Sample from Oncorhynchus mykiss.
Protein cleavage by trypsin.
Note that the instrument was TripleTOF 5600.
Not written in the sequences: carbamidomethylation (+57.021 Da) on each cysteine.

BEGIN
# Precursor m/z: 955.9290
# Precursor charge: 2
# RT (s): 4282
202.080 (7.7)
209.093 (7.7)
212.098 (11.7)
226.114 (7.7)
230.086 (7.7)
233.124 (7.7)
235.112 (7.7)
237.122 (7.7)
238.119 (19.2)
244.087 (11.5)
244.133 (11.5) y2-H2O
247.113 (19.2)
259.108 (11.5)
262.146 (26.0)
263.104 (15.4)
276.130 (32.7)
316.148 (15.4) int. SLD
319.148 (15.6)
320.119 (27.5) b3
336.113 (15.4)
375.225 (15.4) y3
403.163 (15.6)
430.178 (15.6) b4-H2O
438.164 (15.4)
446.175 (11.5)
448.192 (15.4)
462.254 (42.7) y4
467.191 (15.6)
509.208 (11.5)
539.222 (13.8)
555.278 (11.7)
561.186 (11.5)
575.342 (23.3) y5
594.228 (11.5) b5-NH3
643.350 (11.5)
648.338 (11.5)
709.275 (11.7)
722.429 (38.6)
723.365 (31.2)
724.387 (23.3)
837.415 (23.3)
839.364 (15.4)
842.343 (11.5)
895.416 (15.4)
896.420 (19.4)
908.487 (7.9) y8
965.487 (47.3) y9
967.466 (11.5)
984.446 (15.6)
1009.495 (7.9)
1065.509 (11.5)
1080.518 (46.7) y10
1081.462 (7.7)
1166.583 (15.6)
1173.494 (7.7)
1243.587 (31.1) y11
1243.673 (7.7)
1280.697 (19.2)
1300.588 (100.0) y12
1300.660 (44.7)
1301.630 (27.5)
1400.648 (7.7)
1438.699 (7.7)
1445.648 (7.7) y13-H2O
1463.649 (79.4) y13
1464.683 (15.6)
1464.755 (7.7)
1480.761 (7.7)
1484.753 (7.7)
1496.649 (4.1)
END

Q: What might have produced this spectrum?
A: GDFQYGYDGADFLSLDK (0.99)

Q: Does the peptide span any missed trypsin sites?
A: Missed sites: 0.

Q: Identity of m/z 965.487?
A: Assignment for m/z 965.487: y9, i.e. the last 9 residues (GADFLSLDK), charge 1+.